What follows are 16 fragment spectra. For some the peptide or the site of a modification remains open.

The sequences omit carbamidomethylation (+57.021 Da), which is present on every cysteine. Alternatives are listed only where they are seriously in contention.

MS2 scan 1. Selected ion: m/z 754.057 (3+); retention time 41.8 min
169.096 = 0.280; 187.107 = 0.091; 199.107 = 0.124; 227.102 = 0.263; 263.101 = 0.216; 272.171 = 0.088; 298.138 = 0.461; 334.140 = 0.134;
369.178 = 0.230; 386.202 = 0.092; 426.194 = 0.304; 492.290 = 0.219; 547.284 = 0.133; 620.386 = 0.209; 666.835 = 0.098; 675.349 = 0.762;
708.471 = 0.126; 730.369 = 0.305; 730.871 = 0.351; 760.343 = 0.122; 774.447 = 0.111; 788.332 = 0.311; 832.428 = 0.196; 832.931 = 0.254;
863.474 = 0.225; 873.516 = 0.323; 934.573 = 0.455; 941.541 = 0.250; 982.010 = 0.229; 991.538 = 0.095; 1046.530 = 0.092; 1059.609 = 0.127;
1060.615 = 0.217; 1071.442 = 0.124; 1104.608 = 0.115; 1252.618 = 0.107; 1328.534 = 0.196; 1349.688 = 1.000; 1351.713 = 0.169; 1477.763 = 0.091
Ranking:
- APEAQVSVQPNFQQDKFLGR with an M+1 precursor (confidence 90%)
Modified residues: none
Labelled peaks:
- 169.096: b2
- 187.107: internal-VS
- 199.107: internal-PE-CO
- 227.102: internal-PE
- 298.138: b3
- 369.178: b4
- 386.202: internal-AQVS
- 426.194: internal-PEAQ
- 492.290: y4
- 620.386: y5
- 666.835: y11-NH3^2
- 675.349: y11^2
- 730.369: y12-H2O^2
- 730.871: y12-NH3^2
- 832.428: y14^2
- 832.931: y14^2 iso1
- 863.474: y7
- 991.538: y8
- 1349.688: y11
- 1477.763: y12

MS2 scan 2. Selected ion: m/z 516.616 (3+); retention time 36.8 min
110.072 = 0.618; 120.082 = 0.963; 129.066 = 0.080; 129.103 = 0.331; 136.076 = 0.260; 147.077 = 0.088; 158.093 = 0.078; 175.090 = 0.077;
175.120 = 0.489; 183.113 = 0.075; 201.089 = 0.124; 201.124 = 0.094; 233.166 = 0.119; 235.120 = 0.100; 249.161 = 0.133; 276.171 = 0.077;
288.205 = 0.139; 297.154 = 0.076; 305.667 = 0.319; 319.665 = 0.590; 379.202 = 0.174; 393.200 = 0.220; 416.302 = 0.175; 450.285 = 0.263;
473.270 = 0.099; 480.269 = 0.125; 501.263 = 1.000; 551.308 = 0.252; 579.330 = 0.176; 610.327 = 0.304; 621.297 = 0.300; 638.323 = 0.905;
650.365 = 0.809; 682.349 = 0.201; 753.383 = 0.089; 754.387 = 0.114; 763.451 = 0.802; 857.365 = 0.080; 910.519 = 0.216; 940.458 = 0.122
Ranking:
- RMVNHFIAEFKR (confidence 99%)
Modified residues: none
Labelled peaks:
- 110.072: imm H
- 120.082: imm F
- 158.093: y1-NH3
- 175.120: y1
- 201.089: internal-AE
- 276.171: internal-FK
- 319.665: b5^2
- 393.200: b6^2
- 450.285: y3
- 473.270: a4
- 501.263: b4
- 579.330: y4
- 610.327: a5
- 621.297: b5-NH3
- 638.323: b5
- 650.365: y5
- 763.451: y6
- 910.519: y7

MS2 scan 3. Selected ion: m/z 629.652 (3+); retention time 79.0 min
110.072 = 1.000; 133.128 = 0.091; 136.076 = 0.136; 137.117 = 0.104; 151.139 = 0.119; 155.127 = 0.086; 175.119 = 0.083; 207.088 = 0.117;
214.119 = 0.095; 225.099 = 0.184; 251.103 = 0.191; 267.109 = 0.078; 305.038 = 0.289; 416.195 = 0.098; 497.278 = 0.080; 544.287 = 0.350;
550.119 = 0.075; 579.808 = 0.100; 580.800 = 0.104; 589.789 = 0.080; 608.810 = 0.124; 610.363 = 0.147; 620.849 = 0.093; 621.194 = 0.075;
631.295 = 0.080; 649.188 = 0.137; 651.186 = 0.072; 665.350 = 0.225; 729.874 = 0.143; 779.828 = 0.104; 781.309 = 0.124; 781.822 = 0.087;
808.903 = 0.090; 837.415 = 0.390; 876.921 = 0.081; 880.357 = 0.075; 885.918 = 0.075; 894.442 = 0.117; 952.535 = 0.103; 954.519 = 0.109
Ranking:
- VNGGTELEPVEGNPYRR (confidence 99%)
Modified residues: none
Labelled peaks:
- 136.076: imm Y
- 175.119: y1
- 214.119: b2
- 544.287: y9^2
- 608.810: y10^2
- 665.350: y11^2
- 729.874: y12^2
- 808.903: y14^2
- 837.415: y15^2
- 885.918: y16-NH3^2
- 894.442: y16^2

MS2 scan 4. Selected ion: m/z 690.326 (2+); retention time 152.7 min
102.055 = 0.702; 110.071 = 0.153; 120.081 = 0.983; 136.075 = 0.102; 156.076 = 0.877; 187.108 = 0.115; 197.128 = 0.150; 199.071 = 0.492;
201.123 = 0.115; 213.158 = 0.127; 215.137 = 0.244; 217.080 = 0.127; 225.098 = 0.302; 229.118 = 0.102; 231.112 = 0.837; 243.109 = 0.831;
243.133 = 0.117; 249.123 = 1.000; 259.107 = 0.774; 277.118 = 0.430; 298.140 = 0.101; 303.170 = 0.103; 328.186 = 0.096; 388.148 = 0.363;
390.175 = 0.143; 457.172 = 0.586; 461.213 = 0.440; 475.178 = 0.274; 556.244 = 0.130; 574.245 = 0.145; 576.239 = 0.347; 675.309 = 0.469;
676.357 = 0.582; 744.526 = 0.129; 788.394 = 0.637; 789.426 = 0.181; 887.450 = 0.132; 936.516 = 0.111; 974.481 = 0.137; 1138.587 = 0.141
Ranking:
- EFESVLVDAFSH (confidence 99%)
Modified residues: none
Labelled peaks:
- 102.055: a1
- 110.071: imm H
- 120.081: imm F
- 156.076: y1
- 187.108: internal-SV
- 199.071: internal-ES-H2O
- 213.158: internal-VL
- 217.080: internal-ES
- 225.098: y2-H2O
- 243.109: y2
- 249.123: a2
- 259.107: b2-H2O
- 277.118: b2
- 328.186: internal-LVD
- 388.148: b3-H2O
- 390.175: y3
- 461.213: y4
- 475.178: b4-H2O
- 574.245: b5-H2O
- 576.239: y5
- 675.309: y6
- 788.394: y7
- 887.450: y8
- 974.481: y9

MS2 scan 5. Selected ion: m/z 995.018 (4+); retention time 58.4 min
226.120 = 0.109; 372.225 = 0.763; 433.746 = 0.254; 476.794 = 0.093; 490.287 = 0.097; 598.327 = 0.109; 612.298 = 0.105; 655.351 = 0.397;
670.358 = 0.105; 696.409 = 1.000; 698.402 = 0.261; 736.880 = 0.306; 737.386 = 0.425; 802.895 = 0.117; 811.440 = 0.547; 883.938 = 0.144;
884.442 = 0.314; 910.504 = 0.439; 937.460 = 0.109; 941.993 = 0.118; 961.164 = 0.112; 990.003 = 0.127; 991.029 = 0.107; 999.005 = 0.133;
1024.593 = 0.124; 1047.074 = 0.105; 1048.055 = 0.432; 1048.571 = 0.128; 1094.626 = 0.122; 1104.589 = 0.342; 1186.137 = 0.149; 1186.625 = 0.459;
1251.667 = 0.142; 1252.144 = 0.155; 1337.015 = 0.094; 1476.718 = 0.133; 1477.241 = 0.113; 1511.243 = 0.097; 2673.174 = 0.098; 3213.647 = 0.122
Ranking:
- MKVEVLPALTDNYMYLVIDDETKEAAIVDPVQPQK with an M+1 precursor (confidence 85%)
Modified residues: none
Labelled peaks:
- 226.120: internal-QP
- 372.225: y3
- 612.298: internal-PALTDN
- 696.409: y6
- 811.440: y7
- 884.442: y16^2
- 910.504: y8
- 941.993: y17^2
- 990.003: y18-NH3^2
- 991.029: b17^2
- 1048.055: y19^2
- 1094.626: y10
- 1104.589: y20^2
- 1186.137: y21^2
- 1251.667: y22^2
- 1477.241: b26^2

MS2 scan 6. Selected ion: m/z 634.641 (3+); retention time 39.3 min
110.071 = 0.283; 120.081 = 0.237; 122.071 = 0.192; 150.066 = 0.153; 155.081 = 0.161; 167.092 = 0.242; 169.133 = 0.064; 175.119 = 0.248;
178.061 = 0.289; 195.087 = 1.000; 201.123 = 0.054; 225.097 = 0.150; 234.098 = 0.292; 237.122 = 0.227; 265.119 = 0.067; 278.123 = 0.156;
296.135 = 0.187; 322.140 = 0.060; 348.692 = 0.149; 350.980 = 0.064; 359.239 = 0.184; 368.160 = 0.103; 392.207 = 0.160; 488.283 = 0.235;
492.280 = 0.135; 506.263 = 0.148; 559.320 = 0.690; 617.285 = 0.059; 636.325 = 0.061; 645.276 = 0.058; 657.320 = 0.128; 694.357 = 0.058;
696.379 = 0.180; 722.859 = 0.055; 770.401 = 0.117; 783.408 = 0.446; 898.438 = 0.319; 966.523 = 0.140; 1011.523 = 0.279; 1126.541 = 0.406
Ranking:
- GHTYGFIDLDSHAEALR (confidence 99%)
Modified residues: none
Labelled peaks:
- 110.071: imm H
- 120.081: imm F
- 167.092: a2
- 175.119: y1
- 195.087: b2
- 225.097: internal-SH
- 237.122: internal-TY-CO
- 265.119: internal-TY
- 278.123: b3-H2O
- 296.135: b3
- 322.140: internal-TYG
- 348.692: y6^2
- 359.239: y3
- 368.160: internal-YGF
- 392.207: y7^2
- 488.283: y4
- 506.263: y9^2
- 559.320: y5
- 645.276: b6-H2O
- 696.379: y6
- 783.408: y7
- 898.438: y8
- 1011.523: y9
- 1126.541: y10

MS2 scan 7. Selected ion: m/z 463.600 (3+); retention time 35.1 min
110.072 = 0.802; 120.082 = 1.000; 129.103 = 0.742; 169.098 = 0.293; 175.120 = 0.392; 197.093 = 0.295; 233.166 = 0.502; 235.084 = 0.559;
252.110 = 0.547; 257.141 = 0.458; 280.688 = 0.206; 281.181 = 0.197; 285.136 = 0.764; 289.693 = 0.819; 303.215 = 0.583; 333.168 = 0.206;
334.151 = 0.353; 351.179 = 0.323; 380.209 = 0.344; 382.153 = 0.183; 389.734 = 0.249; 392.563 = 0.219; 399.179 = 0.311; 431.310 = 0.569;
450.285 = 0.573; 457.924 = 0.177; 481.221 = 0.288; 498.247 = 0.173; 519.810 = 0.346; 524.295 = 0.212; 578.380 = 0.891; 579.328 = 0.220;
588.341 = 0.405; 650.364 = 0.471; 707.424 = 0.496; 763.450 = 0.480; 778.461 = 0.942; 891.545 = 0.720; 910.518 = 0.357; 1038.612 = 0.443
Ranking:
- VNHFIAEFKRK (confidence 99%)
Modified residues: none
Labelled peaks:
- 110.072: imm H
- 120.082: imm F
- 129.103: y1-H2O
- 197.093: b2-NH3
- 252.110: internal-NH
- 257.141: internal-HF-CO
- 281.181: y4-NH3^2
- 285.136: internal-HF
- 289.693: y4^2
- 303.215: y2
- 333.168: b3-H2O
- 334.151: b3-NH3
- 351.179: b3
- 389.734: y6^2
- 392.563: y9^3
- 399.179: internal-NHF
- 431.310: y3
- 457.924: prec-NH3^3
- 481.221: b4-NH3
- 498.247: b4
- 519.810: y8^2
- 578.380: y4
- 588.341: y9^2
- 707.424: y5
- 778.461: y6
- 891.545: y7
- 1038.612: y8

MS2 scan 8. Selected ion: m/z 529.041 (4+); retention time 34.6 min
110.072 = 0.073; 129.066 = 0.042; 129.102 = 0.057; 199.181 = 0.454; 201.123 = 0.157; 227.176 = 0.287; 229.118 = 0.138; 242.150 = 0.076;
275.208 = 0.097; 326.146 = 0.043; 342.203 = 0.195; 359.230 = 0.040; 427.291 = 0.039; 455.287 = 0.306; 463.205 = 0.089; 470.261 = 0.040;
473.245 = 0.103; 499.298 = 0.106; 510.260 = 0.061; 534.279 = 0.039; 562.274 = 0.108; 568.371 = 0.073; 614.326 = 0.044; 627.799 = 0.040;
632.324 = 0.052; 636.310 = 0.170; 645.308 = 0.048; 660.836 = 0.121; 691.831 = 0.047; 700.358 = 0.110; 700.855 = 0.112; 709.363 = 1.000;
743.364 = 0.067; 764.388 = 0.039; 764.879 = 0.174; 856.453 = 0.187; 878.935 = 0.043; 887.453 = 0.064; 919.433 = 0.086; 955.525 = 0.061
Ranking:
- IILDIQPGGNHVIEDSHKK (confidence 99%)
Modified residues: none
Labelled peaks:
- 110.072: imm H
- 129.102: y1-H2O
- 199.181: a2
- 201.123: internal-LD-CO
- 227.176: b2
- 229.118: internal-LD
- 242.150: internal-IQ
- 275.208: y2
- 326.146: internal-PGGN
- 342.203: internal-ILD
- 427.291: a4
- 455.287: b4
- 463.205: internal-PGGNH
- 470.261: internal-LDIQ
- 473.245: y13^3
- 499.298: y4
- 562.274: internal-PGGNHV
- 568.371: b5
- 614.326: y5
- 632.324: y11^2
- 660.836: y12^2
- 700.358: y13-H2O^2
- 700.855: y13-NH3^2
- 709.363: y13^2
- 743.364: y6
- 764.388: y14-H2O^2
- 764.879: y14-NH3^2
- 856.453: y7
- 878.935: y16-NH3^2
- 887.453: y16^2
- 955.525: y8

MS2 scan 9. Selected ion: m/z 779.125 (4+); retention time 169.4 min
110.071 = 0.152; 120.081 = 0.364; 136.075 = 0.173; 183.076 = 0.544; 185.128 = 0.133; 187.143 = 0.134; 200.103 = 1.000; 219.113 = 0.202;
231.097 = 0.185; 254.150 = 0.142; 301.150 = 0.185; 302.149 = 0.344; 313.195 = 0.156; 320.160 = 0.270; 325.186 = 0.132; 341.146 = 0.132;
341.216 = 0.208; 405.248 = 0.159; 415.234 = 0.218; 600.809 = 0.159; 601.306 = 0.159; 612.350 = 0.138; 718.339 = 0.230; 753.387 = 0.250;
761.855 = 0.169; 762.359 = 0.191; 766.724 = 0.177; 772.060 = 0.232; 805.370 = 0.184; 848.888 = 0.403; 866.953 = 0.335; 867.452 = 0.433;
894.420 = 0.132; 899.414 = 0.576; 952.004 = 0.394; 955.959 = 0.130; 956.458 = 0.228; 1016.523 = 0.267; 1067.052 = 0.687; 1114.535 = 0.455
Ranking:
- FATIPQDTVTEITSSSPSHPANSFYYPR (confidence 90%)
Modified residues: none
Labelled peaks:
- 110.071: imm H
- 120.081: imm F
- 136.075: imm Y
- 219.113: b2
- 302.149: b3-H2O
- 320.160: b3
- 341.146: internal-PQD
- 415.234: b4-H2O
- 718.339: y12^2
- 761.855: y13^2
- 762.359: y13^2 iso1
- 805.370: y14^2
- 848.888: y15^2
- 894.420: y24^3
- 899.414: y16^2
- 955.959: y17^2
- 956.458: y17^2 iso1
- 1114.535: y9

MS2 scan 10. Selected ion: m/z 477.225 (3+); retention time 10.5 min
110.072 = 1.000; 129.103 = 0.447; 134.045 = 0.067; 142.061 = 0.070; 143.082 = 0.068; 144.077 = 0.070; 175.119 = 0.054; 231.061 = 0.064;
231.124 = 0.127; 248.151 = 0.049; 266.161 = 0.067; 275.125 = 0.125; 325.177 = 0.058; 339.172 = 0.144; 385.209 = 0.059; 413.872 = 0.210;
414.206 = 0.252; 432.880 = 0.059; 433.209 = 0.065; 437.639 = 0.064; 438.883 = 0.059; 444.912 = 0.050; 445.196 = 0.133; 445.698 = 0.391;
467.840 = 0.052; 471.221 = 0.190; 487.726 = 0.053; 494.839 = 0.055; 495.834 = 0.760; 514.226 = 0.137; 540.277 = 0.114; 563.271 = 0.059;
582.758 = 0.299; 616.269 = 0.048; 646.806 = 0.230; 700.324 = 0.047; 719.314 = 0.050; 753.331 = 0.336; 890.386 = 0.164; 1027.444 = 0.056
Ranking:
- HKHHHHRGPDGD (confidence 99%)
Modified residues: none
Labelled peaks:
- 110.072: imm H
- 134.045: y1
- 248.151: b2-H2O
- 266.161: b2
- 275.125: internal-HH
- 339.172: b5^2
- 385.209: b3-H2O
- 445.698: y8^2
- 471.221: prec-H2O^3
- 514.226: y9^2
- 540.277: b4
- 582.758: y10^2
- 616.269: y6
- 646.806: y11^2
- 753.331: y7
- 890.386: y8
- 1027.444: y9

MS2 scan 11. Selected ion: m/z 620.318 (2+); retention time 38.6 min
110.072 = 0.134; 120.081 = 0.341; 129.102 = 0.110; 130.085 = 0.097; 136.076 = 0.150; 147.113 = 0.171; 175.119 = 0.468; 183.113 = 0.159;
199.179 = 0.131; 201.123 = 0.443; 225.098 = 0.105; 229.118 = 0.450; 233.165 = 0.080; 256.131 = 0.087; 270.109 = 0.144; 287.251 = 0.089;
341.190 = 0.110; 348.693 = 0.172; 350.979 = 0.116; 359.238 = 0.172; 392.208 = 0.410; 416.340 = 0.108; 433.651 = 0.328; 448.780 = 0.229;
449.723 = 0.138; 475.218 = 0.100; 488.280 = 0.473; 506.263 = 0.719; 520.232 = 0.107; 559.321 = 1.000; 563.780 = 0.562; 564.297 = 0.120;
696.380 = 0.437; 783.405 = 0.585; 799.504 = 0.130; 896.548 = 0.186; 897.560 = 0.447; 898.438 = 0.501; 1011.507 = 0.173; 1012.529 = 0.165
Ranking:
- IDLDSHAEALR (confidence 99%)
Modified residues: none
Labelled peaks:
- 110.072: imm H
- 175.119: y1
- 201.123: a2
- 225.098: internal-SH
- 229.118: b2
- 348.693: y6^2
- 359.238: y3
- 392.208: y7^2
- 449.723: y8^2
- 488.280: y4
- 506.263: y9^2
- 559.321: y5
- 563.780: y10^2
- 696.380: y6
- 783.405: y7
- 898.438: y8
- 1011.507: y9

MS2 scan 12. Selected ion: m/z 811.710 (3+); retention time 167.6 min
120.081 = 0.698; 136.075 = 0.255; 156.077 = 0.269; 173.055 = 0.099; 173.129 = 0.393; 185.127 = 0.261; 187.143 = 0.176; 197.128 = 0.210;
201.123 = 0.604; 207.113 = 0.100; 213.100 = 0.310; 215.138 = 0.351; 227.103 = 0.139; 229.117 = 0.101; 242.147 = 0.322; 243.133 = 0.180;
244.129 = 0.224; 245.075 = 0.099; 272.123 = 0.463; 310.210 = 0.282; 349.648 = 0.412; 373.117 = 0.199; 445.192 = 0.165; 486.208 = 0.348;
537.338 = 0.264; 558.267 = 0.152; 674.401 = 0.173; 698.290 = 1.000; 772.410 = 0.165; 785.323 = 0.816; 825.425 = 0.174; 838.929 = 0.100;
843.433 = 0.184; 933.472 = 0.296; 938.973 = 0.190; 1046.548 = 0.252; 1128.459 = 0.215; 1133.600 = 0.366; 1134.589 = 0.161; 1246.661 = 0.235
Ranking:
- LTLACGGVALNSFDDLSPDCLGH with an M+1 precursor (confidence 75%)
- LTLACGGVALN(+0.98)SFDDLSPDCLGH (confidence 15%)
Either deamidation, or the instrument picked a heavier isotope.
Labelled peaks for the first candidate:
- 120.081: imm F
- 156.077: y1
- 173.129: internal-LS-CO
- 185.127: internal-LA
- 187.143: a2
- 197.128: b2-H2O
- 201.123: internal-LS
- 213.100: y2
- 215.138: b2
- 229.117: internal-DL
- 310.210: b3-H2O
- 349.648: y6^2
- 373.117: internal-PDC
- 486.208: y4
- 698.290: y6
- 785.323: y7
- 825.425: b9-H2O
- 843.433: b9
- 1128.459: y10

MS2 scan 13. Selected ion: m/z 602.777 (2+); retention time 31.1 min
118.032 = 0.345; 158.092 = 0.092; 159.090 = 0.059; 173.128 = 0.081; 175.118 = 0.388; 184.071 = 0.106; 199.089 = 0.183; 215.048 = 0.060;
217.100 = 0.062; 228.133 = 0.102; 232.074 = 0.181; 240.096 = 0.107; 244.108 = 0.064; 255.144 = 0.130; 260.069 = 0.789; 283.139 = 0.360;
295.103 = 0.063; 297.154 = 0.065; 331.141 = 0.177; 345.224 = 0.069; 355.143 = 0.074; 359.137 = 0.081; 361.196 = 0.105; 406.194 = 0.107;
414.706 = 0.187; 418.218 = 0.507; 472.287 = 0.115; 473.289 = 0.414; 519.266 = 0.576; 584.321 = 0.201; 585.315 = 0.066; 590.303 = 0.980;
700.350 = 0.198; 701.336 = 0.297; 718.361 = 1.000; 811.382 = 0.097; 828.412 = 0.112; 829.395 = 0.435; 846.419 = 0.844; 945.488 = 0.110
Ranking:
- (+42.01)-GCVQQATGWR (confidence 99%)
Modified residues: acetylation on the N-terminus
Labelled peaks:
- 158.092: y1-NH3
- 159.090: imm W
- 175.118: y1
- 228.133: internal-VQ
- 232.074: a2
- 244.108: internal-GW
- 260.069: b2
- 331.141: a3
- 359.137: b3
- 361.196: y2
- 414.706: y7-H2O^2
- 418.218: y3
- 519.266: y4
- 590.303: y5
- 700.350: y6-H2O
- 701.336: y6-NH3
- 718.361: y6
- 828.412: y7-H2O
- 829.395: y7-NH3
- 846.419: y7
- 945.488: y8

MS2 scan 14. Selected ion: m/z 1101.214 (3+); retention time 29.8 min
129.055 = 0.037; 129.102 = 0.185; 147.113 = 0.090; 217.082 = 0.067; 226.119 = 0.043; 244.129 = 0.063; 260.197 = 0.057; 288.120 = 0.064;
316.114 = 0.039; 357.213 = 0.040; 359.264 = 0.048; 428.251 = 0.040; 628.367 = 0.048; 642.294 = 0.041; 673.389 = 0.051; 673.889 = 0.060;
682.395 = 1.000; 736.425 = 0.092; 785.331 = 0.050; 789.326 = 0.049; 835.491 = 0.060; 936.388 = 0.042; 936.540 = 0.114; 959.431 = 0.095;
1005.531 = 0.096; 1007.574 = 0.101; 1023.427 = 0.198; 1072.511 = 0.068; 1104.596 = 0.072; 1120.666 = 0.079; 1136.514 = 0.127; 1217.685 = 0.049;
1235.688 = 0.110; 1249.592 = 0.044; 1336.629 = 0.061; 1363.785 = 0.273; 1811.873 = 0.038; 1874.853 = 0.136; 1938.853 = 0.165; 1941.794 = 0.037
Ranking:
- (+42.01)-FWQQDEPPQSPWDRVKDLATVYVDVLK (confidence 90%)
Modified residues: acetylation on the N-terminus
Labelled peaks:
- 129.102: y1-H2O
- 147.113: y1
- 226.119: internal-PQ
- 244.129: internal-KD
- 260.197: y2
- 357.213: internal-KDL
- 359.264: y3
- 428.251: internal-KDLA
- 673.389: y12-H2O^2
- 673.889: y12-NH3^2
- 682.395: y12^2
- 736.425: y6
- 835.491: y7
- 936.540: y8
- 1007.574: y9
- 1120.666: y10
- 1217.685: y11-H2O
- 1235.688: y11
- 1363.785: y12

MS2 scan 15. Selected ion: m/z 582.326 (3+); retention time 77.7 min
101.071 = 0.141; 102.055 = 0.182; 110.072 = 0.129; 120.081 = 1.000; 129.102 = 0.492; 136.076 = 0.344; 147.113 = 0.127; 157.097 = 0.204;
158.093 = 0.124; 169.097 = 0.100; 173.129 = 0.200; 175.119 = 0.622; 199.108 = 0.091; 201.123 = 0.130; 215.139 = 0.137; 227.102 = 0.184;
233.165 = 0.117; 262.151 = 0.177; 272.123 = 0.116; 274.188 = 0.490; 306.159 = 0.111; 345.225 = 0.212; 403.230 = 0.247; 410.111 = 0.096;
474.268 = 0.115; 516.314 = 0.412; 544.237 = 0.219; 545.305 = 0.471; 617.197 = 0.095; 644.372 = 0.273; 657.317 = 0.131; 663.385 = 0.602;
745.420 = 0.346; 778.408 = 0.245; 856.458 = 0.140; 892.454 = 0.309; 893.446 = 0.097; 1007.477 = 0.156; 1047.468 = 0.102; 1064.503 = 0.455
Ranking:
- (+42.01)-VRKRVGDNDFLEVR (confidence 90%)
Modified residues: acetylation on the N-terminus
Labelled peaks:
- 102.055: imm E
- 120.081: imm F
- 129.102: internal-VG-CO
- 157.097: internal-VG
- 158.093: y1-NH3
- 175.119: y1
- 272.123: internal-VGD
- 274.188: y2
- 403.230: y3
- 516.314: y4
- 663.385: y5
- 778.408: y6
- 892.454: y7
- 1007.477: y8
- 1047.468: y9-NH3
- 1064.503: y9

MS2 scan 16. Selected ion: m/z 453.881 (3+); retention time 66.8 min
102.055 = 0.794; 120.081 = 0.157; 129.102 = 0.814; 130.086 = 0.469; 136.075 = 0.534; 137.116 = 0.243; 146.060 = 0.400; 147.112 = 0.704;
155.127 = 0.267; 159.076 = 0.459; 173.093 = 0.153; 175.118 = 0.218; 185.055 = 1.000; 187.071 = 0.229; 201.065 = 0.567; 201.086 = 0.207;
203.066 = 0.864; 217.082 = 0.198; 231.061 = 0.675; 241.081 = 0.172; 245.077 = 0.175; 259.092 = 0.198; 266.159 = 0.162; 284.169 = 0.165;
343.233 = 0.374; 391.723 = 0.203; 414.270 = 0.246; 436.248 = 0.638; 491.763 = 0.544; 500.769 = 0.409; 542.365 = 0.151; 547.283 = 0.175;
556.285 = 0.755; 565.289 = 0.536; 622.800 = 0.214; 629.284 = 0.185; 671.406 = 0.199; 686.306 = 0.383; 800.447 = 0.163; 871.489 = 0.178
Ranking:
- DDEEAEEKAPVK (confidence 99%)
Modified residues: none
Labelled peaks:
- 102.055: imm E
- 129.102: y1-H2O
- 130.086: y1-NH3
- 147.112: y1
- 173.093: internal-EA-CO
- 201.086: internal-EA
- 203.066: a2
- 217.082: internal-DE-CO
- 231.061: b2
- 241.081: internal-EE-H2O
- 245.077: internal-DE
- 259.092: internal-EE
- 343.233: y3
- 391.723: y7-H2O^2
- 414.270: y4
- 436.248: y8^2
- 491.763: y9-H2O^2
- 500.769: y9^2
- 542.365: y5
- 556.285: y10-H2O^2
- 565.289: y10^2
- 622.800: y11^2
- 671.406: y6
- 800.447: y7
- 871.489: y8

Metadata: The sample was obtained from Homo sapiens. Tandem mass spectra were obtained by HCD.